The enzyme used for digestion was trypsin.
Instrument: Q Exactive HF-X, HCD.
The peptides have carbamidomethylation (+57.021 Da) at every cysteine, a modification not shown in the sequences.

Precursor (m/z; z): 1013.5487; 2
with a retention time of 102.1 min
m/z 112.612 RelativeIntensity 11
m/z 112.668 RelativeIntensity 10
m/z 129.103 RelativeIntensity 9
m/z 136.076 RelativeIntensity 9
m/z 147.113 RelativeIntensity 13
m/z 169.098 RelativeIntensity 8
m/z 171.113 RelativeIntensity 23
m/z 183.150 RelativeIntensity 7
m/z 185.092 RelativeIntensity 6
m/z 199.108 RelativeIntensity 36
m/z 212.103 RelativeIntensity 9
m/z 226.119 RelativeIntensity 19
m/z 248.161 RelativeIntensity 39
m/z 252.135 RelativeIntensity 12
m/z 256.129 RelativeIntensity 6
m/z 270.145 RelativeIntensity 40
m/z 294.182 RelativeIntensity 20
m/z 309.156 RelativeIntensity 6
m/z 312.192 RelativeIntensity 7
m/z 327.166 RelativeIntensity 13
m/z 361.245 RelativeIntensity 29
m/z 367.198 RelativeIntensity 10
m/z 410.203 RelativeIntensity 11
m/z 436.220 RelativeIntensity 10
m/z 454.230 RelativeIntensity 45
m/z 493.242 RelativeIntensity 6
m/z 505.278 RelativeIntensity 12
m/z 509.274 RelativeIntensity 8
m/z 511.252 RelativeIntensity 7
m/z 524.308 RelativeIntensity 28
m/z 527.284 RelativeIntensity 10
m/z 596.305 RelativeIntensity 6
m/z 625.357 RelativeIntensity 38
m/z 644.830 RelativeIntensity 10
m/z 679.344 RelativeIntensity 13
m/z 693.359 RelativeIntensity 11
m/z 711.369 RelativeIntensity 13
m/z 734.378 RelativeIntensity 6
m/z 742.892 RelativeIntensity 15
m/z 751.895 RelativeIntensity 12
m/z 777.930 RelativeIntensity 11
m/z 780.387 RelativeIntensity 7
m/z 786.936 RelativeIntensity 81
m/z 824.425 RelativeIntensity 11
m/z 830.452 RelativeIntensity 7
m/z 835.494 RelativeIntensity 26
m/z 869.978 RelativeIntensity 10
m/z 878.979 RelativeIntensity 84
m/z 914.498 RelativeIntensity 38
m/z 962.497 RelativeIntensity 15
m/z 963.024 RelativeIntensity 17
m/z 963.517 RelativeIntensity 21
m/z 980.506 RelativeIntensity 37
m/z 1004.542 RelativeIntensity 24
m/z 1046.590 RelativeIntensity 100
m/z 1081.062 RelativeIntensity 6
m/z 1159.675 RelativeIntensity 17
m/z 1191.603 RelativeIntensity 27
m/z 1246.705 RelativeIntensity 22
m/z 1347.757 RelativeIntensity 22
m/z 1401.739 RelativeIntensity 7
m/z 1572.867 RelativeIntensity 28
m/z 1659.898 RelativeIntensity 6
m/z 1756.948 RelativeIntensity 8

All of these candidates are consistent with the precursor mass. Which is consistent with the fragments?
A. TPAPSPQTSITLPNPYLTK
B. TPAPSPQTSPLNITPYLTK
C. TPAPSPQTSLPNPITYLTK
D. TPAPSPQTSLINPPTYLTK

Candidate C, TPAPSPQTSLPNPITYLTK. Matching b and y ions: 23 for A, 23 for B, 27 for C and 25 for D.

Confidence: 99%
Annotated peaks:
147.113 → y1
248.161 → y2
361.245 → y3
524.308 → y4
625.357 → y5
835.494 → y7
1046.590 → y9
1159.675 → y10
1246.705 → y11
1347.757 → y12
1572.867 → y14
786.936 → y14^2+
1659.898 → y15
830.452 → y15^2+
1756.948 → y16
878.979 → y16^2+
914.498 → y17^2+
963.024 → y18^2+
199.108 → b2
270.145 → b3
367.198 → b4
454.230 → b5
679.344 → b7
780.387 → b8
980.506 → b10
1191.603 → b12
1401.739 → b14
129.103 → y1-H2O
777.930 → y14-H2O^2+
869.978 → y16-H2O^2+
252.135 → b3-H2O
436.220 → b5-H2O
962.497 → b10-H2O
171.113 → a2
1004.542 → p-H2O^2+
169.098 → internal-PA
185.092 → internal-PS
212.103 → internal-PN
226.119 → internal-PQ
256.129 → internal-APS
294.182 → internal-PIT-H2O
309.156 → internal-PNP
312.192 → internal-PIT
327.166 → internal-PQT
410.203 → internal-PSPQ
511.252 → internal-PSPQT
527.284 → internal-PQTSL
136.076 → imm Y